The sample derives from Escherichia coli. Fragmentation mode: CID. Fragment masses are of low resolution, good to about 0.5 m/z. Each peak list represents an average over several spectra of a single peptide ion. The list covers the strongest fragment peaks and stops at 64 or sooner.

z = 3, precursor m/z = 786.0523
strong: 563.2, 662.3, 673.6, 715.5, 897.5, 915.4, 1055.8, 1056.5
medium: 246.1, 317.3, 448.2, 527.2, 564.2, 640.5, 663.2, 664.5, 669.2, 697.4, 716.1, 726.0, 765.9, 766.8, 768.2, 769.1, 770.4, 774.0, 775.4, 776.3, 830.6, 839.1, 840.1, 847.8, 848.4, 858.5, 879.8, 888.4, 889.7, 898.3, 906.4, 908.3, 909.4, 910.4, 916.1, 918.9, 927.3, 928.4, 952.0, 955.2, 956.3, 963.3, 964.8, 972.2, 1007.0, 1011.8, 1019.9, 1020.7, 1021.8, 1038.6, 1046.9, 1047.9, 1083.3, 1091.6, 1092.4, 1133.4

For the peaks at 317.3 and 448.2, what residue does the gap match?
Delta = 130.9; match: methionine (M) (residue mass 131.0).

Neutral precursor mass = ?
Applying (m/z − 1.00728) × 3 yields 2355.135 Da.

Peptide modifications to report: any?
Nope.

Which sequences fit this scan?
1) SYYINQGTPAQLGGMLVDMAAR - firm, 99%

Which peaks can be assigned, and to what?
{"y(2)": 246.1, "y(3)": 317.3, "y(4)": 448.2, "y(5)": 563.2, "y(6)": 662.3, "y(7)": 775.4, "y(8)": 906.4, "y(14)++": 715.5, "y(15)++": 765.9, "y(17)++": 858.5, "y(18)++": 915.4, "y(19)++": 972.2, "b(4)": 527.2, "b(8)": 927.3, "b(13)++": 697.4, "b(14)++": 726.0, "b(16)++": 847.8, "b(17)++": 897.5, "b(18)++": 955.2, "b(19)++": 1020.7, "b(20)++": 1055.8, "b(21)++": 1091.6, "b(8)-H2O": 909.4, "b(8)-NH3": 910.4, "b(16)-H2O++": 839.1, "y(8)-H2O or b(17)-H2O++": 888.4, "y(5) 13C": 564.2, "y(6) 13C": 663.2, "b(8) 13C": 928.4}

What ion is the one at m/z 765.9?
m/z 765.9 is y(15)++: the last 15 residues (TPAQLGGMLVDMAAR), charge 2+.